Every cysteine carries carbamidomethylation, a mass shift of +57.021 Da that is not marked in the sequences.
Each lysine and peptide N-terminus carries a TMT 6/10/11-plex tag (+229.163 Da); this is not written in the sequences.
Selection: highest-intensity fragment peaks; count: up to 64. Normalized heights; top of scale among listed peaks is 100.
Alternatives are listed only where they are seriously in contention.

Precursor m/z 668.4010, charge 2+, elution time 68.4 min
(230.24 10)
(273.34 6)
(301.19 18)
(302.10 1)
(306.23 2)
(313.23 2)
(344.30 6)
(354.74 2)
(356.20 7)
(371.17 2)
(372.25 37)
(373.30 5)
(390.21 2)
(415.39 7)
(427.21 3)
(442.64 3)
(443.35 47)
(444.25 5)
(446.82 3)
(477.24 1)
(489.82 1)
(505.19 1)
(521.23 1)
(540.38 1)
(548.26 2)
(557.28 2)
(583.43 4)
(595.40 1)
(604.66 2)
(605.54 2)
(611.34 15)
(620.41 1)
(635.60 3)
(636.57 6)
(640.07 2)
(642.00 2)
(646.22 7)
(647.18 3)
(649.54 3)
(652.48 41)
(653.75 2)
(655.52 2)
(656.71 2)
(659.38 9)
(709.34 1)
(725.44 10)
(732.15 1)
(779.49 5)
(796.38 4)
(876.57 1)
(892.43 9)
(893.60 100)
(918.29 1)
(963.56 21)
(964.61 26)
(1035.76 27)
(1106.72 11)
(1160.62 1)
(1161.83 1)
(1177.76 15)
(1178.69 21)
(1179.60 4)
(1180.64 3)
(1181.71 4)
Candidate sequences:
1) AAAPAPALAPTR: 99%
Chemical formula: C57[13C]4H103N16[15N]O16
Precursor mass error: +0.1 ppm
Intensity explained: 65%
Cleavages seen: 8 of 11
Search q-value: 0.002
Specificity: one end was not made by the enzyme
Order not shown by the fragments: P6-A7, P10-R12
Fragment assignments: 444.25 -> y4, 557.28 -> y5, 725.44 -> y7, 796.38 -> y8, 893.60 -> y9, 964.61 -> y10, 1035.76 -> y11, 301.19 -> b1, 372.25 -> b2, 443.35 -> b3, 611.34 -> b5, 892.43 -> b8, 963.56 -> b9, 356.20 -> y3-NH3, 427.21 -> y4-NH3, 273.34 -> a1, 344.30 -> a2, 415.39 -> a3, 583.43 -> a5, 659.38 -> p-H2O^2+

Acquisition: Sample origin: Paratrimastix pyriformis. Sample details: material: cells; tmt channels: differential centrifugation subcellular fractions (LOPIT). Proteins were proteolysed with trypsin. MS instrument: Orbitrap Fusion | fragmentation: CID. MS2 resolution: low (0.5 m/z tolerance).